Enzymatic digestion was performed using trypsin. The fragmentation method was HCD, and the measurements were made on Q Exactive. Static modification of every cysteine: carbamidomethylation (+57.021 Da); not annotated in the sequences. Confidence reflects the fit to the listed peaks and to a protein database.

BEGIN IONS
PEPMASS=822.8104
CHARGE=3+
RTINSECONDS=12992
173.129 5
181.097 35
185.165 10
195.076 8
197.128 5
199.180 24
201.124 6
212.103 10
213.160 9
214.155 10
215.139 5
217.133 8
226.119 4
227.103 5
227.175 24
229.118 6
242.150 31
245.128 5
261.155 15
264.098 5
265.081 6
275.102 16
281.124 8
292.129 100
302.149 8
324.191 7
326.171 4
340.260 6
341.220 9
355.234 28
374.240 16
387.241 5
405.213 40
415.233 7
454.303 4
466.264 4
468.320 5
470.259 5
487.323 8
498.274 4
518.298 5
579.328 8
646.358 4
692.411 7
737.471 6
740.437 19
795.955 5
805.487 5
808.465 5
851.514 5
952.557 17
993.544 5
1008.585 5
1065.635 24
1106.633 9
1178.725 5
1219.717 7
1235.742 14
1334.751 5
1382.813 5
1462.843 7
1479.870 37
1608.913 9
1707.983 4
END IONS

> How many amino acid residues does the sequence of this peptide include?
21 residues in total.

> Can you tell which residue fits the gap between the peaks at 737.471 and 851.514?
Gap: 114.043 | Match: asparagine (N) | Residue mass: 114.043

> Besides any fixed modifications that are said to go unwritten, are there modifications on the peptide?
No.

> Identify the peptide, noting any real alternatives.
  YQLLQLVEPFGIITNHLILNK - 99%

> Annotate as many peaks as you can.
185.165 internal LV-28; 197.128 internal IT-18; 199.180 internal LL-28; 201.124 internal VE-28; 213.160 internal LV; 214.155 internal QL-28; 215.139 internal IT; 217.133 internal PF-28; 227.103 internal EP; 227.175 internal LL; 229.118 internal VE; 242.150 internal QL; 245.128 internal PF; 261.155 y2; 275.102 b2-17; 292.129 b2; 302.149 internal PFG; 326.171 internal VEP; 340.260 internal LIL; 341.220 internal QLV; 355.234 internal QLL; 374.240 y3; 405.213 b3; 415.233 internal PFGI; 454.303 internal LQLV; 468.320 internal LLQL; 470.259 internal QLVE; 487.323 y4; 518.298 b4; 646.358 b5; 737.471 y6; 740.437 y13(2+); 795.955 y14-18(2+); 851.514 y7; 952.557 y8; 1065.635 y9; 1178.725 y10; 1235.742 y11; 1382.813 y12; 1462.843 y13-17; 1479.870 y13; 1608.913 y14; 1707.983 y15

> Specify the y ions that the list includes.
y2, y3, y4, y6, y7, y8, y9, y10, y11, y12, y13, y14 and y15.

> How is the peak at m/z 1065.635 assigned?
Identity of m/z 1065.635: y9 - the last 9 residues (ITNHLILNK), charge 1+.

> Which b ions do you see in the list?
b2, b3, b4 and b5.